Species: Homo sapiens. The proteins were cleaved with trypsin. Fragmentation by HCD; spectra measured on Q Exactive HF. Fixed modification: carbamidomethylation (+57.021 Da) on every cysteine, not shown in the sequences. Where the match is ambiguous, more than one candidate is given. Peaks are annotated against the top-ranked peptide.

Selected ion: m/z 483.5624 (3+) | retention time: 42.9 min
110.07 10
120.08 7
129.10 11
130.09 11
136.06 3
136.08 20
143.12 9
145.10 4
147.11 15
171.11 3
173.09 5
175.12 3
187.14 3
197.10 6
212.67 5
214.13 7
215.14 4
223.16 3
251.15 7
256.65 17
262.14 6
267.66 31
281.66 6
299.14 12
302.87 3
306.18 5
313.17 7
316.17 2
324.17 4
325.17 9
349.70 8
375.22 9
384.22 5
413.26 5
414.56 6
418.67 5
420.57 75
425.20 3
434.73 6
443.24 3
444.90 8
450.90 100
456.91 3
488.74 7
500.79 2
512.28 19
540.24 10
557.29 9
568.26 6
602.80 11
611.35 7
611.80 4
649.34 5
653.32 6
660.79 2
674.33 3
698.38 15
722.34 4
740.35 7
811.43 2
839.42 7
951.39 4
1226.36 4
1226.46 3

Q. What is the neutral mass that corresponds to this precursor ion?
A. 1447.665 Da, found by subtracting 1.00728 from the m/z and multiplying the difference by 3.

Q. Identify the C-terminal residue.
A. Lysine [K].

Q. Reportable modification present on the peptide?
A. Yes. On the peptide: phosphorylation on S5.

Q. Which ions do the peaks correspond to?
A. {"y1": 147.11, "y2": 262.14, "y3": 375.22, "y4": 512.28, "y4^2": 256.65, "y5": 611.35, "y5^2": 306.18, "y6": 698.38, "y6^2": 349.70, "b2": 214.13, "y1-18": 129.10, "y1-17": 130.09, "b2-17": 197.10, "b5-98": 540.24, "b6-98": 653.32, "b7-98": 740.35, "b8-98": 839.42, "b9-98^2": 488.74, "b11-98^2": 602.80, "precursor-98^3": 450.90, "int HI-28": 223.16, "int HI": 251.15, "int SVH": 324.17, "imm H": 110.07}

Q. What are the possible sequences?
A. GRPCS(+79.97)LSVHIDK
P(correct): 0.99